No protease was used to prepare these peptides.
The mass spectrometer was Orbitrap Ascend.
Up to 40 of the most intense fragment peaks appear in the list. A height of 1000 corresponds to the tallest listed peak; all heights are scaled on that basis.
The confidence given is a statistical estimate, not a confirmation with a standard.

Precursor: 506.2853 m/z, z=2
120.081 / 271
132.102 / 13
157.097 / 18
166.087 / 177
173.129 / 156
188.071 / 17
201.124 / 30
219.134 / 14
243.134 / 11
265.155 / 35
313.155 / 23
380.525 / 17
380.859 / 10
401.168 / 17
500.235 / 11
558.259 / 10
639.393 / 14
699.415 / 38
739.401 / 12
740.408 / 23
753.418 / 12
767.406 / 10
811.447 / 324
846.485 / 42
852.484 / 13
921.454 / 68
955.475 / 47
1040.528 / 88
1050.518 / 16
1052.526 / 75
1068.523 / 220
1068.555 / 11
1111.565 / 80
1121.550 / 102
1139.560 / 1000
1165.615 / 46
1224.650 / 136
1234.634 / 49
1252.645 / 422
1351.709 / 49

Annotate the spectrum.
y1 +F = 166.087, y2 +F = 313.155, y6 = 740.408, y7 +A = 811.447, b2 +TV = 201.124, b7 = 699.415, b8 +F = 846.485, a2 = 173.129, immonium F = 120.081

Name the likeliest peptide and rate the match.
TVASRIAFF (firm)